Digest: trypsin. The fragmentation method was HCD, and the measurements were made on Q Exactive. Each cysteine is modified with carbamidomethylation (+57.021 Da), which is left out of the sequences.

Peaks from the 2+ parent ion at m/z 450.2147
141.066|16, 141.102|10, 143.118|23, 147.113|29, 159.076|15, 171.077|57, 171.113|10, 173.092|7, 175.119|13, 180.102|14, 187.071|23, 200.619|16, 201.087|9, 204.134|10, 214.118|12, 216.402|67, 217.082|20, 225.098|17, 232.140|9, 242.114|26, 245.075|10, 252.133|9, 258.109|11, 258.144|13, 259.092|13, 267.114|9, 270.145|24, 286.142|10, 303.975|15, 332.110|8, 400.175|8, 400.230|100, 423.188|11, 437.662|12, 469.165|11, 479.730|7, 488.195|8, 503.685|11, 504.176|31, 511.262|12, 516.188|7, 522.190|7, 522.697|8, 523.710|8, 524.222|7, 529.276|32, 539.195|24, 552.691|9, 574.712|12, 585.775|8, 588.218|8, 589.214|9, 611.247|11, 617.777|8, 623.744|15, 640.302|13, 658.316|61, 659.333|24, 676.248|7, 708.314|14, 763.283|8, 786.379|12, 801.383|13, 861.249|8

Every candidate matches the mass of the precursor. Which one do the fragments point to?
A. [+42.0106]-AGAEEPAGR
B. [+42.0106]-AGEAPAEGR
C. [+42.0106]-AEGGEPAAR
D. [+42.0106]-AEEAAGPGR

Candidate A: [+42.0106]-AGAEEPAGR. b and y ions matched: 9 for A, 5 for B, 2 for C and 3 for D.

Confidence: 99%
Identified fragments:
- 171.077: b2
- 175.119: y1
- 200.619: y4++
- 214.118: a3
- 232.140: y2
- 242.114: b3
- 258.109: internal GAE
- 400.230: y4
- 511.262: y5-H2O
- 529.276: y5
- 640.302: y6-H2O
- 658.316: y6
- 786.379: y8